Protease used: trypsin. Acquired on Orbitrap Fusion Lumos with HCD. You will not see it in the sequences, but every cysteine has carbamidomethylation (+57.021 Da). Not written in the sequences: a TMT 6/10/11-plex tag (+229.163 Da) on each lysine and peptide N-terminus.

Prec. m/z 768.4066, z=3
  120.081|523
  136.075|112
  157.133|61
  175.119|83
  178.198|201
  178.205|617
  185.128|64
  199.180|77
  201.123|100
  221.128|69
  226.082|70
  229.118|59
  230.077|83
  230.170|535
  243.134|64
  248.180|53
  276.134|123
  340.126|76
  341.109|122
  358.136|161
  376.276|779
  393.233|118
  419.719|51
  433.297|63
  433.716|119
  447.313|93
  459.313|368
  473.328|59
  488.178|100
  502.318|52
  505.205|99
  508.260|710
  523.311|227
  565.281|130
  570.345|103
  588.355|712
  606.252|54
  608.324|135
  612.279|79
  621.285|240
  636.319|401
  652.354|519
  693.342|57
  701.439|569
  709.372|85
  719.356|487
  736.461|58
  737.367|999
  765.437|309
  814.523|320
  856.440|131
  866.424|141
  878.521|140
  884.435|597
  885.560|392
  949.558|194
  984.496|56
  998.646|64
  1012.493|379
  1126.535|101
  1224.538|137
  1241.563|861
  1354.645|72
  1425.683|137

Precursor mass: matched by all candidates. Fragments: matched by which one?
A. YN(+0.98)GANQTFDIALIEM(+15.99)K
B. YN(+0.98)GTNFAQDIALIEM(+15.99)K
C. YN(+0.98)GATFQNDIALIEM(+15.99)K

Candidate C, YN(+0.98)GATFQNDIALIEM(+15.99)K. Matched ions (b and y): 14 for A, 13 for B and 17 for C.

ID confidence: 0.99
Peaks accounted for: 120.081 is imm. F, 136.075 is imm. Y, 157.133 is internal IA-CO, 185.128 is internal IA, 201.123 is internal DI-CO, 229.118 is internal DI, 230.077 is internal ND, 230.170 is whole tag, 243.134 is internal IE, 276.134 is internal FQ, 358.136 is internal QND, 376.276 is y1, 393.233 is b1, 459.313 is y2-CH4SO, 505.205 is internal FQND, 508.260 is b2, 523.311 is y2, 565.281 is b3, 588.355 is y3-CH4SO, 608.324 is a4, 636.319 is b4, 652.354 is y3, 701.439 is y4-CH4SO, 709.372 is a5, 719.356 is b5-H2O, 737.367 is b5, 765.437 is y4, 814.523 is y5-CH4SO, 856.440 is a6, 866.424 is b6-H2O, 878.521 is y5, 884.435 is b6, 885.560 is y6-CH4SO, 949.558 is y6, 984.496 is a7, 998.646 is y7-CH4SO, 1012.493 is b7, 1126.535 is b8, 1224.538 is b9-NH3, 1241.563 is b9, 1354.645 is b10, 1425.683 is b11